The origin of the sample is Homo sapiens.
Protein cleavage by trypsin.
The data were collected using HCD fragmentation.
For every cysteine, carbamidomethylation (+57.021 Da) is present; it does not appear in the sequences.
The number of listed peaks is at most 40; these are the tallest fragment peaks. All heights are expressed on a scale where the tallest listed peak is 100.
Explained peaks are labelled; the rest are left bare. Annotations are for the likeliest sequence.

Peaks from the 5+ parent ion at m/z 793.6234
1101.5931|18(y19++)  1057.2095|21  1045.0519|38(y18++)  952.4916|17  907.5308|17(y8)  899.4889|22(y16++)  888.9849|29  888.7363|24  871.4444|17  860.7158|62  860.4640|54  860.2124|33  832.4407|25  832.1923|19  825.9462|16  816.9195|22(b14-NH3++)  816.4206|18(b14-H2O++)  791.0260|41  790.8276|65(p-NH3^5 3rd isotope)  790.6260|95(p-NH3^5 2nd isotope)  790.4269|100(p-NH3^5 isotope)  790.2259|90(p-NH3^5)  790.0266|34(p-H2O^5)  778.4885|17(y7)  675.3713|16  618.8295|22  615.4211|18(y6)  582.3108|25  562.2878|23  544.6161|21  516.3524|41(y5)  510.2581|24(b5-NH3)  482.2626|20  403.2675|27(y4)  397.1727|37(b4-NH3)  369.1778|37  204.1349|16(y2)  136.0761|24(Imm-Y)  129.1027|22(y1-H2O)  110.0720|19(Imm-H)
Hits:
* QGDLIIINSSRWEHLIYQFGGHHELIEYVIAKGK, fairly confident, 90%
Monoisotopic mass: 3963.0795 Da
Precursor mass error: +0.3 ppm
Matched intensity: 59%
Bond coverage: 9 of 33
Organism: Homo sapiens
Observed mass: 3963.081 Da
Order not fixed by the main ion series: Q1-L15, Y17-Q18, F19-I26, A31-K32, G33-K34